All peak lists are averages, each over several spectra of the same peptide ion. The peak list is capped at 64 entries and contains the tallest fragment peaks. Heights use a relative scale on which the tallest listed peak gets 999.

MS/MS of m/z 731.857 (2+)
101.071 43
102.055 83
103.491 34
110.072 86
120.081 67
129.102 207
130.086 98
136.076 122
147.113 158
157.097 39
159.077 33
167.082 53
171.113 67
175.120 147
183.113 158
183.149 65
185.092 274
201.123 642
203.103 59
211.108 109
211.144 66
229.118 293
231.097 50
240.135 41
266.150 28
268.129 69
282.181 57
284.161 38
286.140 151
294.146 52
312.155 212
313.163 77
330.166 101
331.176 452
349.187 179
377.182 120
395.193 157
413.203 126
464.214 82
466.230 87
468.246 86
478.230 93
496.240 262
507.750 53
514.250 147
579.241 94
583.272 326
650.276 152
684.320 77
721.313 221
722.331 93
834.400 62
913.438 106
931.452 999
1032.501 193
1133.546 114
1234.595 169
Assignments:
102.055 a1
129.102 y1-H2O
130.086 y1-NH3
147.113 y1
183.149 internal-PL-CO
185.092 internal-TT-H2O
201.123 a2
203.103 internal-TT
211.108 b2-H2O
211.144 internal-PL
229.118 b2
282.181 internal-PLA
312.155 b3-H2O
313.163 b3-H2O+i
330.166 b3
331.176 y2-H2O
349.187 y2
413.203 b4-H2O
464.214 y3
466.230 y8^2
468.246 internal-PLAAD
507.750 y9-H2O^2
514.250 b5-H2O
579.241 y4
583.272 internal-PLAADD
650.276 y5
721.313 y6
834.400 y7
913.438 y8-H2O
931.452 y8
1032.501 y9
1133.546 y10
1234.595 y11
Call: EVTTTPLAADDW(+15.99)K [almost certain]
Chemical formula: C64H99N15O24
Share of listed intensity explained: 75%
Backbone bonds with an ion: 11 of 12
Protein's organism: Escherichia coli
Residues whose order the peaks leave open: E1-V2

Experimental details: The sample was prepared from Escherichia coli. The data were collected using HCD fragmentation.